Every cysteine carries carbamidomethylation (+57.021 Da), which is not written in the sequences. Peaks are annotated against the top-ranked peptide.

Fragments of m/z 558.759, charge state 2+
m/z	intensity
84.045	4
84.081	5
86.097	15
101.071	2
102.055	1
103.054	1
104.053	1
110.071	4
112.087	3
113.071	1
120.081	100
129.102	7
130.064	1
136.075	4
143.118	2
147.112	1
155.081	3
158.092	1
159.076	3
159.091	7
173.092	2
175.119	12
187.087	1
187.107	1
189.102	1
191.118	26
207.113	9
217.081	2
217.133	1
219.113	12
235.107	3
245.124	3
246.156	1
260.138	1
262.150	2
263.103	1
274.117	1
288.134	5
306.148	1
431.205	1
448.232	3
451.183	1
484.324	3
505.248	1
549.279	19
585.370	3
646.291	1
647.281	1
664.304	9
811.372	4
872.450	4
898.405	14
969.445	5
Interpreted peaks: y1 +R (175.119), y2 +S (262.150), y3 +W (448.232), y4 +T (549.279), y5 +D (664.304), y6 +F (811.372), y7 +S (898.405), y8 +A (969.445), b2 +FA (219.113), b3 +S (306.148), y1-NH3 (158.092), y2-NH3 (245.124), y3-NH3 (431.205), y5-H2O (646.291), y5-NH3 (647.281), b3-H2O (288.134), a2 (191.118), internal-AS (159.076), internal-SF-CO (207.113), internal-DT (217.081), internal-SF (235.107), internal-FD (263.103), internal-WS (274.117), internal-SFDT (451.183), immonium R-NH3 (112.087), immonium F (120.081), immonium W (159.091)
Suggested sequence: FASFDTWSR (prob. 99%)
PTMs: none | Calculated mass: 1115.5036 Da | Bond coverage: 8 of 8 | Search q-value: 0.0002 | Residues whose order the peaks leave open: none

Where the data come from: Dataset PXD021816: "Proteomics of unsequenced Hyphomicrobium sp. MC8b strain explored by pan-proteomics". The biological source of the sample is Hyphomicrobium sp. MC8b. Recorded for this sample: strain: MC8b; material: cells; medium: mineral minimal medium; time: exponential phase; genome: PRJEB40967. Digested with trypsin. Mass spectrometer: Q Exactive HF.